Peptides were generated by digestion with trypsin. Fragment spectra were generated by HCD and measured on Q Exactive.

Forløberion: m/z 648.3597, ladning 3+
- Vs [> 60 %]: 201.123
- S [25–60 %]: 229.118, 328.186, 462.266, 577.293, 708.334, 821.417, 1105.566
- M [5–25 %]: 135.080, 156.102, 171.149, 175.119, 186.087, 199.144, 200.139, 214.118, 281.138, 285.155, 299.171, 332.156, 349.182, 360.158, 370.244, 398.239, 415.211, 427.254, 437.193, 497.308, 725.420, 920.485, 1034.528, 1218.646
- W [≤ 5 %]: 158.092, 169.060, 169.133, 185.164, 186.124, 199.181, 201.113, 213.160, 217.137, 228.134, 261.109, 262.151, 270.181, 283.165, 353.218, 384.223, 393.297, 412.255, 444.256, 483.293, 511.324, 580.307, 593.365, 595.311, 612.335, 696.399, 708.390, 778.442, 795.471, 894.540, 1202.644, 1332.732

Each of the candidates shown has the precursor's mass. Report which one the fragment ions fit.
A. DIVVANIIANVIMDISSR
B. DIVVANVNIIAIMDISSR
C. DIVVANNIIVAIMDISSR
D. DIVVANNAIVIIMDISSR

The peptide is DIVVANIIANVIMDISSR (A). In terms of matched b and y ions, the counts are 16 for A, 11 for B, 11 for C and 11 for D.

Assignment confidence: 0.99
Matched peaks: 158.092 -> y1-NH3 | 171.149 -> internal-VV-CO | 175.119 -> y1 | 185.164 -> internal-IV-CO | 186.087 -> internal-AN | 186.124 -> internal-NV-CO | 199.144 -> internal-VV | 200.139 -> internal-NI-CO | 201.123 -> a2 | 213.160 -> internal-IV | 214.118 -> internal-NV | 228.134 -> internal-NI | 229.118 -> b2 | 262.151 -> y2 | 270.181 -> internal-VVA | 285.155 -> internal-VAN | 299.171 -> internal-ANI | 328.186 -> b3 | 332.156 -> y3-NH3 | 349.182 -> y3 | 360.158 -> internal-IMD | 384.223 -> internal-VVAN | 398.239 -> internal-VANI | 412.255 -> internal-ANII | 427.254 -> b4 | 444.256 -> y4-H2O | 462.266 -> y4 | 577.293 -> y5 | 595.311 -> b6-NH3 | 612.335 -> b6 | 708.334 -> y6 | 708.390 -> b7-NH3 | 725.420 -> b7 | 821.417 -> y7 | 920.485 -> y8 | 1034.528 -> y9 | 1105.566 -> y10 | 1218.646 -> y11